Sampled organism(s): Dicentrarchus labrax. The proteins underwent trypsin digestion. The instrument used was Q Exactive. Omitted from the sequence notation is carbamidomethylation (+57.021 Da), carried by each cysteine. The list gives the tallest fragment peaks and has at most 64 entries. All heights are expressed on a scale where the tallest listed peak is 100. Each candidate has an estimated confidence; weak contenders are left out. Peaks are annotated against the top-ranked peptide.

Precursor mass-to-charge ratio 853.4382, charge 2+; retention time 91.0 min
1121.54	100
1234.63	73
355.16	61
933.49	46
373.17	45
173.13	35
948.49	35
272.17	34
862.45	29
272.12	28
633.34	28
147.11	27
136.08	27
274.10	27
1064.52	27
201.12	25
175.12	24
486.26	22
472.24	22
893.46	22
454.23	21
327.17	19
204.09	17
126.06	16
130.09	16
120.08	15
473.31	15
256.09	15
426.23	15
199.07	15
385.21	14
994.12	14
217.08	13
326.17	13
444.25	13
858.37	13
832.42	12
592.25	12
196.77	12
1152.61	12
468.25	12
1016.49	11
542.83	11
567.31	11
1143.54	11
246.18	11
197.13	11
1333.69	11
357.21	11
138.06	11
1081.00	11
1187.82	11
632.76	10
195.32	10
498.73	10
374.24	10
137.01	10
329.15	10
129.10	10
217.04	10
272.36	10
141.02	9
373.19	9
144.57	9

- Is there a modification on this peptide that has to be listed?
  None to report.

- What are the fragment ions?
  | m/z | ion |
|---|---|
| 147.11 | y1 +K |
| 246.18 | y2 +V |
| 374.24 | y3 +Q |
| 473.31 | y4 +V |
| 633.34 | y5 +C |
| 862.45 | y7 +TQ |
| 933.49 | y8 +A |
| 1064.52 | y9 +M |
| 1121.54 | y10 +G |
| 1234.63 | y11 +L |
| 1333.69 | y12 +V |
| 272.12 | b3 +VGD |
| 373.17 | b4 +T |
| 472.24 | b5 +V |
| 130.09 | y1-NH3 |
| 357.21 | y3-NH3 |
| 355.16 | b4-H2O |
| 454.23 | b5-H2O |
| 567.31 | b6-H2O |
| 129.10 | a2 |
| 444.25 | a5 |
| 173.13 | TV-CO internal |
| 199.07 | DT-H2O internal |
| 201.12 | TV internal |
| 217.08 | DT internal |
| 256.09 | GDT-H2O internal |
| 274.10 | GDT internal |
| 373.19 | LGMA internal |

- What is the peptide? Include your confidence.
  * VGDTVLGMATQCVQVK [0.99]